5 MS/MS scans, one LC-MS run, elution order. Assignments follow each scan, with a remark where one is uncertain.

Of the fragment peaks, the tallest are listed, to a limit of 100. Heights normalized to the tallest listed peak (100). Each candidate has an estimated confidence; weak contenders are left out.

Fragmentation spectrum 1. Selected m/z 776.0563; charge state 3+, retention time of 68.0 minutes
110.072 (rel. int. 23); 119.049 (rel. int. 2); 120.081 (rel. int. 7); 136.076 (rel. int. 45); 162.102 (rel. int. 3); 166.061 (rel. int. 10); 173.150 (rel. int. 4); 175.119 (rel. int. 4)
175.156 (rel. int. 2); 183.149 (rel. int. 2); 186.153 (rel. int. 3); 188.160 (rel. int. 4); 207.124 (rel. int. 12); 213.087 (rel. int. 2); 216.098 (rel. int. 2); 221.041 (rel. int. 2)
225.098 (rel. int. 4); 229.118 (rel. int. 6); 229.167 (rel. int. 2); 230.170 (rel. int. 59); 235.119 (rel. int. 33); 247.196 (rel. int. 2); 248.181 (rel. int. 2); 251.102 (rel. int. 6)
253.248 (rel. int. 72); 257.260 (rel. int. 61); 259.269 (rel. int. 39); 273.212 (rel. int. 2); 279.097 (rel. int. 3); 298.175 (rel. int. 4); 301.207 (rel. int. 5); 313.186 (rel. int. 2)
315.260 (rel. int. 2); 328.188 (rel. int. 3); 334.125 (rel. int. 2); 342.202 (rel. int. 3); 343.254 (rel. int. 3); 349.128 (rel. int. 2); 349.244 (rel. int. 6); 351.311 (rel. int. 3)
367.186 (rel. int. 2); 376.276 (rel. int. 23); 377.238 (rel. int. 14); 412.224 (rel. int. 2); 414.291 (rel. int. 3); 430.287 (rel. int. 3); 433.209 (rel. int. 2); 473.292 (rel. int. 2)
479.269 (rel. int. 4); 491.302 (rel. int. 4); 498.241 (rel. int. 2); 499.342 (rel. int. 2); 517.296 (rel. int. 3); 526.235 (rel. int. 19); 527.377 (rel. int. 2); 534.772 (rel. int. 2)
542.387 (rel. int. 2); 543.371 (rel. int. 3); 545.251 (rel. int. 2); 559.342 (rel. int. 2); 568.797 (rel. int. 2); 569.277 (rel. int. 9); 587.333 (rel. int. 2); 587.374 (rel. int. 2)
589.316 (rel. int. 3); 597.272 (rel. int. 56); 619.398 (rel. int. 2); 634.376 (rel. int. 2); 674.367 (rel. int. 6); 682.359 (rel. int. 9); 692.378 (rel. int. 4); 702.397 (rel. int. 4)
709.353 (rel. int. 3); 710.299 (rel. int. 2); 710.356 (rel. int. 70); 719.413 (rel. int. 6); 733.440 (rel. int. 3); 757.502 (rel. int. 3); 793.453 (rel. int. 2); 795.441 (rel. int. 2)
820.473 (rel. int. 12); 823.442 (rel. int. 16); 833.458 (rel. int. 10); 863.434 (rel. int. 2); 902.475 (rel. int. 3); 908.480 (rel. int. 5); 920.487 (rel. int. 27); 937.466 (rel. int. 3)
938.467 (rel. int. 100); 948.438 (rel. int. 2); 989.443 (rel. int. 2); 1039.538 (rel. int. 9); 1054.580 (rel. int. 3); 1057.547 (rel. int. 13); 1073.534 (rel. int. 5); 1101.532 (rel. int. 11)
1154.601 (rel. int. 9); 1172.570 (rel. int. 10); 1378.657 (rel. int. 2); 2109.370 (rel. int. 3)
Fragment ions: [(376.276, "y(1)"), (491.302, "y(2)"), (719.413, "y(3)"), (833.458, "y(4)"), (920.487, "y(5)"), (1057.547, "y(6)"), (1154.601, "y(7)"), (377.238, "b(1)"), (526.235, "b(2)"), (597.272, "b(3)"), (710.356, "b(4)"), (823.442, "b(5)"), (938.467, "b(6)"), (1101.532, "b(7)"), (1172.570, "b(8)"), (473.292, "y(2)-H2O"), (902.475, "y(5)-H2O"), (1039.538, "y(6)-H2O"), (568.797, "y(7)-H2O^2+"), (349.244, "a(1)"), (498.241, "a(2)"), (569.277, "a(3)"), (682.359, "a(4)"), (795.441, "a(5)"), (1073.534, "a(7)"), (207.124, "int. PH-CO"), (221.041, "int. C[+45.9877]A"), (225.098, "int. HS"), (229.118, "int. ID"), (235.119, "int. PH"), (251.102, "int. DY-CO"), (279.097, "int. DY"), (334.125, "int. C[+45.9877]AL"), (342.202, "int. LID"), (110.072, "Imm-H"), (120.081, "Imm-F"), (136.076, "Imm-Y"), (230.170, "cleaved tag")]
Ranking: {"[+229.1629]-FC[+45.9877]ALIDYAPHSNK[+100.0160]DK[+229.1629]": "40%"}

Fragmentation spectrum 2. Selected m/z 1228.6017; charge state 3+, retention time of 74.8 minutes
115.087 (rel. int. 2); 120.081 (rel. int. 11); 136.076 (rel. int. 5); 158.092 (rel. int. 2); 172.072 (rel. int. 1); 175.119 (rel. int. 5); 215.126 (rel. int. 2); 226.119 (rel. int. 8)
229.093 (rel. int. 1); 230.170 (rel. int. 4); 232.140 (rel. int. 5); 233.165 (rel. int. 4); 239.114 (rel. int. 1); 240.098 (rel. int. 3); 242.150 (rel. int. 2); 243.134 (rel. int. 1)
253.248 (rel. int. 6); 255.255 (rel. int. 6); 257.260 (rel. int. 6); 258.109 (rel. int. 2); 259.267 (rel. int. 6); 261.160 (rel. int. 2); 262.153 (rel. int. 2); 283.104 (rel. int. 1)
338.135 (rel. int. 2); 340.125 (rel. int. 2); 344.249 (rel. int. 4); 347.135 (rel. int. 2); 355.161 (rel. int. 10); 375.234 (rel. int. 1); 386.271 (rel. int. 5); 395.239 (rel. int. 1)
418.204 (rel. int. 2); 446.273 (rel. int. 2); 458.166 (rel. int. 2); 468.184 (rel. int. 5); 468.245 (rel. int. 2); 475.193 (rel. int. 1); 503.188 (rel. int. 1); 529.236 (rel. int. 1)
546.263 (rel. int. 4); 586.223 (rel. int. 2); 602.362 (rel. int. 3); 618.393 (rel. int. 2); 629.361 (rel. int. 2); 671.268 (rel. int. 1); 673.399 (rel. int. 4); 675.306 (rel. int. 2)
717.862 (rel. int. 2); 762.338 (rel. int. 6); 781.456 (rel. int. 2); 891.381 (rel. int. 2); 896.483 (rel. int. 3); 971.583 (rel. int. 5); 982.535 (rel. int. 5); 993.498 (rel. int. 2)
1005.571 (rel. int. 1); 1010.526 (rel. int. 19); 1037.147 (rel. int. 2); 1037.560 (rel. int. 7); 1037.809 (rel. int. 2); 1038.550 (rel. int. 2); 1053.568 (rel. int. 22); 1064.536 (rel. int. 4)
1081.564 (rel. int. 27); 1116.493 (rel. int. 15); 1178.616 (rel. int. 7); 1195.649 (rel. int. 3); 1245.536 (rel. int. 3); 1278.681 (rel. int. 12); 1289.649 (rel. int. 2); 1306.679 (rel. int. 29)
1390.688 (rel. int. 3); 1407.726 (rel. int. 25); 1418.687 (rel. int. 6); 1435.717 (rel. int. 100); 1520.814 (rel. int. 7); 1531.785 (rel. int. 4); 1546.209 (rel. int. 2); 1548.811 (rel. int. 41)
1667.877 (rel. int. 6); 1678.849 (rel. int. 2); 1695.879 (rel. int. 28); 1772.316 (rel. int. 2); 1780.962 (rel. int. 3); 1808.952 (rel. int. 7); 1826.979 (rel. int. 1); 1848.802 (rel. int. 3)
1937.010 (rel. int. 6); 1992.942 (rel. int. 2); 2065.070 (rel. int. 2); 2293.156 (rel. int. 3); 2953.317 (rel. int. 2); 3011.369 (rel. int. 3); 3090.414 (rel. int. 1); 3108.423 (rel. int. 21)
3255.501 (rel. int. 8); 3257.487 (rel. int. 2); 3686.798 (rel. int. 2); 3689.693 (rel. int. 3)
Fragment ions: [(386.271, "b(1)"), (896.483, "b(5)"), (1010.526, "b(6)"), (1081.564, "b(7)"), (1178.616, "b(8)"), (1306.679, "b(9)"), (1435.717, "b(10)"), (1548.811, "b(11)"), (629.361, "b(3)-NH3"), (993.498, "b(6)-NH3"), (1064.536, "b(7)-NH3"), (1289.649, "b(9)-NH3"), (1418.687, "b(10)-NH3"), (1531.785, "b(11)-NH3"), (618.393, "a(3)"), (982.535, "a(6)"), (1053.568, "a(7)"), (1278.681, "a(9)"), (1407.726, "a(10)"), (1520.814, "a(11)"), (172.072, "int. GN"), (226.119, "int. PQ"), (229.093, "int. GNG"), (240.098, "int. QE-H2O"), (242.150, "int. IQ"), (243.134, "int. EI"), (258.109, "int. QE"), (355.161, "int. PQE"), (468.245, "int. PQEI"), (120.081, "Imm-F"), (136.076, "Imm-Y"), (230.170, "cleaved tag")]
Ranking: {"[+229.1629]-RPYYSNAPQEIYIQQGNGYFGIVFPGC[+45.9877]PET": "90%"}
Taxon: Pisum sativum

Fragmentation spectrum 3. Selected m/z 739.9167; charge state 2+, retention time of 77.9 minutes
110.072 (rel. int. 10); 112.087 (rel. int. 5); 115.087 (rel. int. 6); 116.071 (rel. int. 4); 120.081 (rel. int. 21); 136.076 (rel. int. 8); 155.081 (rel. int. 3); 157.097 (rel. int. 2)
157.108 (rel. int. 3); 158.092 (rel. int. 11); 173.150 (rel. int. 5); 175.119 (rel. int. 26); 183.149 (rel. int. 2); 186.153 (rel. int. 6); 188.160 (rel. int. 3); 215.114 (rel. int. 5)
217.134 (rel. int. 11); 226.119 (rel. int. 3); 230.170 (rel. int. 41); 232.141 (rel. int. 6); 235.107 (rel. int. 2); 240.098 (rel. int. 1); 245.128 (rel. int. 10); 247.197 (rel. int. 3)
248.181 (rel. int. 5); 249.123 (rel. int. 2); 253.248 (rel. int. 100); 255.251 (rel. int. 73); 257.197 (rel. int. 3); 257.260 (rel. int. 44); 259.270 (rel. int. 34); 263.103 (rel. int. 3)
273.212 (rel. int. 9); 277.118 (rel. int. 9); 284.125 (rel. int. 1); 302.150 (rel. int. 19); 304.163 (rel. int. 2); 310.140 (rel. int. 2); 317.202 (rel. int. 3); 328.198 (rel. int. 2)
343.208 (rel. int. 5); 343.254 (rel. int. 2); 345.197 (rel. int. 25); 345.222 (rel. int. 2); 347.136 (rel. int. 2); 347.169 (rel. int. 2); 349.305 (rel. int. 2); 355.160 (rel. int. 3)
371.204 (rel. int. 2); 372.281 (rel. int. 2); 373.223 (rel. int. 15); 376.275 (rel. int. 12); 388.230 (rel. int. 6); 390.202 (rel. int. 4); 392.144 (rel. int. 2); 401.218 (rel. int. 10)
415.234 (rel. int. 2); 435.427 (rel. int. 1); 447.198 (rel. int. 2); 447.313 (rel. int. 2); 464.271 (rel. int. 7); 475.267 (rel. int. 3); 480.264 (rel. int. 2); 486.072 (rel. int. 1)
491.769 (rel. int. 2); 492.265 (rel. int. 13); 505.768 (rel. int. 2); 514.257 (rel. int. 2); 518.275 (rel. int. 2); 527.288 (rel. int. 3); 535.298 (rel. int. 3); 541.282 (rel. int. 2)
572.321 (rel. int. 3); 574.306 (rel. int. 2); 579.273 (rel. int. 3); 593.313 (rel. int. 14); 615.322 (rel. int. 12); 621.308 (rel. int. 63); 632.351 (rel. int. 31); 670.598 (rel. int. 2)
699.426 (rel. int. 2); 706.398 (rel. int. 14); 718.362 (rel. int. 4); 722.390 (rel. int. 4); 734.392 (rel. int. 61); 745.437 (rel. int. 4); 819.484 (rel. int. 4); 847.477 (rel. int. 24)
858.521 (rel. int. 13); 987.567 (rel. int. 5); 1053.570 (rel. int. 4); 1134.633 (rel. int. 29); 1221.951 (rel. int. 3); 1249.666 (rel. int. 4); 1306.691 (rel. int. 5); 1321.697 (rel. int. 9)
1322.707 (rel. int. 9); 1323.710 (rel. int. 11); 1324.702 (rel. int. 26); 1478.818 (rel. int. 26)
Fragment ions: [(175.119, "y(1)"), (232.141, "y(2)"), (388.230, "y(4)"), (535.298, "y(5)"), (632.351, "y(6)"), (745.437, "y(7)"), (373.223, "y(7)^2+"), (858.521, "y(8)"), (987.567, "y(9)"), (1134.633, "y(10)"), (345.197, "b(1)"), (492.265, "b(2)"), (621.308, "b(3)"), (734.392, "b(4)"), (847.477, "b(5)"), (157.108, "y(1)-H2O"), (158.092, "y(1)-NH3"), (215.114, "y(2)-NH3"), (371.204, "y(4)-NH3"), (518.275, "y(5)-NH3"), (615.322, "y(6)-NH3"), (317.202, "a(1)"), (464.271, "a(2)"), (593.313, "a(3)"), (706.398, "a(4)"), (819.484, "a(5)"), (1478.818, "precursor"), (302.150, "int. PFG"), (304.163, "int. FGV"), (390.202, "int. FT(+27.99)L"), (401.218, "int. PFGV"), (415.234, "int. IPFG"), (112.087, "Imm-R-NH3"), (120.081, "Imm-F"), (230.170, "cleaved tag")]
Ranking: {"(+229.16)-DFT(+27.99)LIPFGVGR": "90%"}
Share of listed intensity explained: 51% | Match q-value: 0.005 | Taxon: Pisum sativum

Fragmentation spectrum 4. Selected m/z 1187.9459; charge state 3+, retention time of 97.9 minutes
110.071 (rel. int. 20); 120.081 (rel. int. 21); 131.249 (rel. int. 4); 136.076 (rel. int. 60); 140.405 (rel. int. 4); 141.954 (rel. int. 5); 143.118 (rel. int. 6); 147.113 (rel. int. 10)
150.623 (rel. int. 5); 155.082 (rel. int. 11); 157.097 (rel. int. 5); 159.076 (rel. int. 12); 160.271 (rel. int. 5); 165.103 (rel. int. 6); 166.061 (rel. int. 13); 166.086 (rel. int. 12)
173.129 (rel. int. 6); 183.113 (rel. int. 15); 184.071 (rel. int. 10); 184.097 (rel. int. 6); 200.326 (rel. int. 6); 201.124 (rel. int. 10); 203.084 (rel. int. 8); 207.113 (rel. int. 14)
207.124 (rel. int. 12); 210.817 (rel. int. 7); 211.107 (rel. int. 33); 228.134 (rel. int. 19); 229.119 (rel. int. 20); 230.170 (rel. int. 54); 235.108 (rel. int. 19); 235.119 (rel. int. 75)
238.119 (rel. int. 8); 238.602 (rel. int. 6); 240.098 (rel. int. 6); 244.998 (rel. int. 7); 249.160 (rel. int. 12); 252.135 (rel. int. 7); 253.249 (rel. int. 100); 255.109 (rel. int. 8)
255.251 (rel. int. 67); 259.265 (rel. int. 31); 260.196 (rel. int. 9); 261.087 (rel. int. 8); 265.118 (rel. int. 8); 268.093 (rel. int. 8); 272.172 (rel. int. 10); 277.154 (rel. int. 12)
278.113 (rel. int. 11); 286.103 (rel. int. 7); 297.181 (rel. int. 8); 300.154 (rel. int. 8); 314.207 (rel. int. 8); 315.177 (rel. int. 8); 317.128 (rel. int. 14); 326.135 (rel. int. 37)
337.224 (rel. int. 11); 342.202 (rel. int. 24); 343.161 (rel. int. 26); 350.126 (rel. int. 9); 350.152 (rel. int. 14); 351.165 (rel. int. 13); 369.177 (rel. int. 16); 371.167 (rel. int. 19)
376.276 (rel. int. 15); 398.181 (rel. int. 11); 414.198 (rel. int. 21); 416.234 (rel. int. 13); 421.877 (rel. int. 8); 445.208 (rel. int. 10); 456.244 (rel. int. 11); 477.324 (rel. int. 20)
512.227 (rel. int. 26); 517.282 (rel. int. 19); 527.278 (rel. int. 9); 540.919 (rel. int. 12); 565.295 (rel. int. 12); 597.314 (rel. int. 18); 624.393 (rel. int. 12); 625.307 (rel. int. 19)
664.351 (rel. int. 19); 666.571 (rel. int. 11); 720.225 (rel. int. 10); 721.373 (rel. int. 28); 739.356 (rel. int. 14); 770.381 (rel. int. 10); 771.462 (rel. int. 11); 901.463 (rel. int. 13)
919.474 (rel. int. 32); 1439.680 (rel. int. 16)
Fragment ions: [(376.276, "y(1)"), (477.324, "y(2)"), (624.393, "y(3)"), (771.462, "y(4)"), (416.234, "b(2)"), (517.282, "b(3)"), (664.351, "b(4)"), (721.373, "b(5)"), (919.474, "b(7)"), (901.463, "b(7)-H2O"), (120.081, "Imm-F"), (136.076, "Imm-Y"), (230.170, "cleaved tag")]
Ranking: {"(+229.16)-GETFGPTYTTGDIVGAGINYAAQEFFFTK(+229.16) as its M+1 isotope": "85%"}
Share of listed intensity explained: 22% | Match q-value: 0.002 | Taxon: Pisum sativum

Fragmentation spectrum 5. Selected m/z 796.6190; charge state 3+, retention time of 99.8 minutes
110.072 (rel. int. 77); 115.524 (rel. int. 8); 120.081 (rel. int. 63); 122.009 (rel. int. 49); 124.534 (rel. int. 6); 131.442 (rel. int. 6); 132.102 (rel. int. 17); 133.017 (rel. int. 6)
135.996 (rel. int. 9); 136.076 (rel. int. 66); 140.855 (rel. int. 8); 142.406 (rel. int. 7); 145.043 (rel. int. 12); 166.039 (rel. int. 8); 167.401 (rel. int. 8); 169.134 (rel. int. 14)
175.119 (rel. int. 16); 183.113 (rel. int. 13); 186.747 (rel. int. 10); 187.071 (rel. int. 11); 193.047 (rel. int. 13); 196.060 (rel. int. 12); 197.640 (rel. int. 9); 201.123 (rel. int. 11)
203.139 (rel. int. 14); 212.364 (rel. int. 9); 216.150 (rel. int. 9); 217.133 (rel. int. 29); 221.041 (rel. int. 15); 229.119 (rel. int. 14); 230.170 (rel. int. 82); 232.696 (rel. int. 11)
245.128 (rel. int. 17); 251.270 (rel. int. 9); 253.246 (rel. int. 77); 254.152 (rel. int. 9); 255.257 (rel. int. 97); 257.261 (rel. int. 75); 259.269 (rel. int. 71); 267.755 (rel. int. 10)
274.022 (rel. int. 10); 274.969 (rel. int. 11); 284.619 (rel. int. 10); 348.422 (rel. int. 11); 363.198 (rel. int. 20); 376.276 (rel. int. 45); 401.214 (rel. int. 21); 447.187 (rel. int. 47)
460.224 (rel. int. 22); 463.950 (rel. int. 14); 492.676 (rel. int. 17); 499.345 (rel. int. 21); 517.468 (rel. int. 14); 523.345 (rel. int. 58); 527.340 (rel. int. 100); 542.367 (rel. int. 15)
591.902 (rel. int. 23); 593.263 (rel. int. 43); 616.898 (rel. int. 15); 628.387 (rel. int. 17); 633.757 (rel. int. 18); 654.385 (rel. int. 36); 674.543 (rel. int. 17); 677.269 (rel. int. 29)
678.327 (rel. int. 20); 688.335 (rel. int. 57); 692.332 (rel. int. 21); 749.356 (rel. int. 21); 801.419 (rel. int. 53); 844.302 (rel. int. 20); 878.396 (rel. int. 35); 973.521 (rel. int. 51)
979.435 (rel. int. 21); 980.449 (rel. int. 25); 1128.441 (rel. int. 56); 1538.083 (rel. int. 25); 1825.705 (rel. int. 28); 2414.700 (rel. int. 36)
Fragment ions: [(132.102, "y(1)"), (203.139, "y(2)"), (593.263, "b(3)"), (692.332, "b(4)"), (749.356, "b(5)"), (878.396, "b(6)"), (979.435, "b(7)"), (1128.441, "b(8)"), (844.302, "b(13)^2+"), (460.224, "b(2)-H2O"), (110.072, "Imm-H"), (230.170, "cleaved tag")]
Ranking: {"[+229.1629]-C[+45.9877]VDVGETC[+45.9877]HSAC[+45.9877]DSC[+45.9877]IC[+45.9877]AL": "90%"}

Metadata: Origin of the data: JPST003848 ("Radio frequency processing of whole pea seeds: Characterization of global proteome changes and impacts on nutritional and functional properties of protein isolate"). The analysed material came from Lathyrus oleraceus subsp. oleraceus. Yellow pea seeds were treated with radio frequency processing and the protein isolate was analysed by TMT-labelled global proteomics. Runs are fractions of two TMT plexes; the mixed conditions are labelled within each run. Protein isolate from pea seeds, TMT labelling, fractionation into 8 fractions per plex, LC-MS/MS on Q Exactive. Experimental condition: material: seed protein isolate. Digestion was done with trypsin. Instrument used: Q Exactive.